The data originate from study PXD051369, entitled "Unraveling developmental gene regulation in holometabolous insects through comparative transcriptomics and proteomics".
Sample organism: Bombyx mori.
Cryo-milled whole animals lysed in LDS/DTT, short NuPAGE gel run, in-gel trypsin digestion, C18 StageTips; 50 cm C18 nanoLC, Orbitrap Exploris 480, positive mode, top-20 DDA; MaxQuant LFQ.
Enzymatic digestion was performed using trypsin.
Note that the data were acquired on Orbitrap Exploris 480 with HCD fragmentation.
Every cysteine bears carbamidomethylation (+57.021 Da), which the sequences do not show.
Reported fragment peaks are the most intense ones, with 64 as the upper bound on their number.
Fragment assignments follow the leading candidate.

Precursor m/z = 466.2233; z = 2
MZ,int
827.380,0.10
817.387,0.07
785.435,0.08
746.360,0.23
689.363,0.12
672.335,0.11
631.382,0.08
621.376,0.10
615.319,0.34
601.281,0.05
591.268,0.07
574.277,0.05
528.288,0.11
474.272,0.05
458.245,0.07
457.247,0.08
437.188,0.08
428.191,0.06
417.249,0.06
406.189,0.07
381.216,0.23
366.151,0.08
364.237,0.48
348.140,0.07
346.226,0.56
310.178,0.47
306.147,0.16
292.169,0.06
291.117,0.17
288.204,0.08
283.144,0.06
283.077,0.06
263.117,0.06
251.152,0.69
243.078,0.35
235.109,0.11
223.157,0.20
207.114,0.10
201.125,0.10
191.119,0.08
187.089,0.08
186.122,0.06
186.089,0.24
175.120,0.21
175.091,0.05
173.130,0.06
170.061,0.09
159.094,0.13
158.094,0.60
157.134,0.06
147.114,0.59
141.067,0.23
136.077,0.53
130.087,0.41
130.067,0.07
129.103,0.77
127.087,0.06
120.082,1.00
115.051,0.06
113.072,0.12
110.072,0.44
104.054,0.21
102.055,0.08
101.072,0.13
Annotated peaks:
104.054 immonium M
120.082 immonium F
129.103 y1-H2O
130.087 y1-NH3
136.077 immonium Y
147.114 y1
158.094 a2
186.089 b2
207.114 internal-SF-CO
235.109 internal-SF
292.169 y2-H2O
306.147 internal-SFA
310.178 y2
348.140 internal-MSF-H2O
366.151 internal-MSF
381.216 y3
437.188 internal-AMSF
528.288 y4
615.319 y5
746.360 y6
First choice: NAMSFAYK (almost certain, 99%)
Modified residues: none
Molecular formula: C42H62N10O12S
Monoisotopic mass: 930.4269 Da
Precursor mass error: +5.5 ppm
Bond coverage: 6 of 7
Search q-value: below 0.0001
Stretches of unproven order: N1-A2